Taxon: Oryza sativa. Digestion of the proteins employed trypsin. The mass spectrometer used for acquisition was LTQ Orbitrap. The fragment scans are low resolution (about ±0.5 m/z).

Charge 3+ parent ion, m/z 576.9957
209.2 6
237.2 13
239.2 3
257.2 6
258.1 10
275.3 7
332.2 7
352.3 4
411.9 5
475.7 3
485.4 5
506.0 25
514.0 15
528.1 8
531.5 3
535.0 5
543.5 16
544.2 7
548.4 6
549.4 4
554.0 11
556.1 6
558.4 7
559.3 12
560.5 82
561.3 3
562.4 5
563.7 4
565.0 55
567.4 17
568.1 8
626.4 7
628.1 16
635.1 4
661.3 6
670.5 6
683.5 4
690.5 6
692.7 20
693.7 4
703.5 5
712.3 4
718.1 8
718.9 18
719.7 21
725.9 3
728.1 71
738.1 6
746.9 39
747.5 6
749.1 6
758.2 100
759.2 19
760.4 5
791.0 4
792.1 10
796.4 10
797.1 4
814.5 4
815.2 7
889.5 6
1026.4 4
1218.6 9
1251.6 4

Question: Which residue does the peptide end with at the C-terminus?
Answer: K = lysine.

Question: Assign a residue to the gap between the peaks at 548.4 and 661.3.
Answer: The observed gap, 112.9, agrees with the residue mass of leucine or isoleucine (L/I), 113.1.

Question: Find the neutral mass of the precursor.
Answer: 1727.965 Da [(m/z − 1.00728) × 3].

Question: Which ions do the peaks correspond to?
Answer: 209.2 = a2 | 237.2 = b2 | 257.2 = y2-18 | 258.1 = y2-17 | 332.2 = b3-18 | 352.3 = b6^2+ | 485.4 = b8^2+ | 514.0 = y9^2+ | 535.0 = b9^2+ | 548.4 = y5 | 558.4 = b5-17 | 635.1 = b11^2+ | 661.3 = y6 | 670.5 = b12^2+ | 690.5 = y12^2+ | 703.5 = b6 | 718.9 = b13-18^2+ | 728.1 = b13^2+ | 746.9 = y13^2+ | 760.4 = y7 | 792.1 = b14^2+ | 796.4 = y14^2+ | 889.5 = y8 | 1026.4 = y9 | 1251.6 = y11

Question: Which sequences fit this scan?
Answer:
1) HVLKPKHEVLSADQK	99%

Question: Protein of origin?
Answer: Os11g0143400 protein (Os11g0143400, A0A0P0XYM3), residues 268 to 282 (shared; other genes: 3).

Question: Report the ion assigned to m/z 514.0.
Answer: m/z 514.0: y9^2+, the last 9 residues (HEVLSADQK), charge 2+.